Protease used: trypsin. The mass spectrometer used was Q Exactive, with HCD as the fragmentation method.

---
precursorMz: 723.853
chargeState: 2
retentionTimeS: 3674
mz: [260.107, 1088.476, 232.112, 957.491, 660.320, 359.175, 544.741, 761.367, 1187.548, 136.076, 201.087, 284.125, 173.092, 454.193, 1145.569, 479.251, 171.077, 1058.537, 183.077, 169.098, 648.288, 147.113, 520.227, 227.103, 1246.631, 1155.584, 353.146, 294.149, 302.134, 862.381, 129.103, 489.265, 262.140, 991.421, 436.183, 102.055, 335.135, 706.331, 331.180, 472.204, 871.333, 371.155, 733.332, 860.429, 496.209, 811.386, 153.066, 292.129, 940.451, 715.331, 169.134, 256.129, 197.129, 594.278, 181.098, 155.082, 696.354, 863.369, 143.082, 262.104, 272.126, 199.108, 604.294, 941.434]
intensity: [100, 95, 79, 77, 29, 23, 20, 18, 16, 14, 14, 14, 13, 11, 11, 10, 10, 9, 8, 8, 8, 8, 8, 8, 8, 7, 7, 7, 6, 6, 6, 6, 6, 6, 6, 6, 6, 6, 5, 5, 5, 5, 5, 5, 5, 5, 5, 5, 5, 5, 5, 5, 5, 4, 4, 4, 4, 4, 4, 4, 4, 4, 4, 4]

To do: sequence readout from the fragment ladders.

Converting the precursor at m/z 723.853 (2+) to neutral mass gives 1445.691 Da.

The y-ion series, read from the C-terminus, with a start of 19.018 (water plus a proton):
y1 147.113: +128.095 = K
y2 262.140: +115.027 = D
y4 520.227: +258.087 = tentatively E + E
y5 648.288: +128.061 = Q
y6 761.367: +113.079 = L/I
y7 860.429: +99.062 = V
y8 957.491: +97.062 = P
y9 1058.537: +101.046 = T
y10 1145.569: +87.032 = S
y11 1246.631: +101.062 = T
Step from the last y ion to MH+: 200.07 = a gap that fits A + E (order open)

b ions in order from the N-terminus, measured from a proton (1.007):
b2 201.087: +200.080 = a gap that fits A + E (order open)
b3 302.134: +101.047 = T

These singly charged ions give only part of the sequence: [gap 200.080]TSTPVLQ[gap 258.087]DK. L stands for leucine or isoleucine, which have the same mass.

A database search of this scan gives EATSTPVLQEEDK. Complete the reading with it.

The gap of 200.080 is EA, calculated 200.080.
The gap of 258.087 is EE, calculated 258.085.
The whole peptide comes to 1445.689 Da, against 1445.691 measured.

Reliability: 99%
Peak identities: a1 102.055 | y1-18 129.103 | y1 147.113 | a2 173.092 | b2-18 183.077 | b2 201.087 | y2 262.140 | b3-18 284.125 | b3 302.134 | b4-18 371.155 | b5-18 472.204 | y8^2 479.251 | y4 520.227 | y5 648.288 | internal-PVLQEE 696.354 | precursor-17^2 715.331 | y6 761.367 | y7 860.429 | y8-17 940.451 | y8 957.491 | y9 1058.537 | y10 1145.569 | y11 1246.631